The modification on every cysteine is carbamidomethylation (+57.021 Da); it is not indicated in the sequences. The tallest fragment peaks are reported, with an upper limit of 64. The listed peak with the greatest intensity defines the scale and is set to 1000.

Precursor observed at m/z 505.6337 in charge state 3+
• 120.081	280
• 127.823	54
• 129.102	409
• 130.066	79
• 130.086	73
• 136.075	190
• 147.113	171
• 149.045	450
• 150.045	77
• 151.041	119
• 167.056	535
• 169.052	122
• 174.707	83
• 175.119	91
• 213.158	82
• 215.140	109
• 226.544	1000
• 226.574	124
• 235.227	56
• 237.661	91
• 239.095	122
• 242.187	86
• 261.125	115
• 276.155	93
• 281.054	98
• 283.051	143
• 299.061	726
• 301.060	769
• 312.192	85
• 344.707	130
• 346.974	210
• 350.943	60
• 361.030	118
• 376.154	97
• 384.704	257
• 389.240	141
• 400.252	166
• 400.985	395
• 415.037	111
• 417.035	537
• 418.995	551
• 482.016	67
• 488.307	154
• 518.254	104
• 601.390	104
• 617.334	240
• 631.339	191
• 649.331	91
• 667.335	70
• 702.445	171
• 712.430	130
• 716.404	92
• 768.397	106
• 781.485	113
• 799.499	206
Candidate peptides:
  LKM(+15.99)LDVPTLVIEK	0.99
Modifications: oxidation on M3 | Calculated mass: 1513.8790 Da | Error: +0.2 ppm | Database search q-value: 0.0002 | Protein: FAD/NAD-binding domain-containing protein (FOMPIDRAFT_143501, S8F254) | Position in protein: 242-254 | Measured neutral mass: 1513.879 Da
Ions assigned:
| m/z | ion |
|---|---|
| 147.113 | y1 |
| 276.155 | y2 |
| 389.240 | y3 |
| 488.307 | y4 |
| 601.390 | y5 |
| 702.445 | y6 |
| 799.499 | y7 |
| 400.252 | y7^2+ |
| 242.187 | b2 |
| 617.334 | b5 |
| 716.404 | b6 |
| 129.102 | y1-H2O |
| 130.086 | y1-NH3 |
| 130.066 | y2-NH3^2+ |
| 781.485 | y7-H2O |

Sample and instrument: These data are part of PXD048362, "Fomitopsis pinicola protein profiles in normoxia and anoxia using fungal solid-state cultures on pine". The sample material stems from Fomitopsis pinicola. Shotgun proteomics compared the brown-rot fungus Fomitopsis pinicola grown in solid-state culture on pine wood under normoxia (air) and anoxia (nitrogen). The aim was to characterise the molecular changes, including wood-degrading enzymes, induced by each atmosphere. Digestion protease: trypsin. The instrument used was Orbitrap Exploris 480.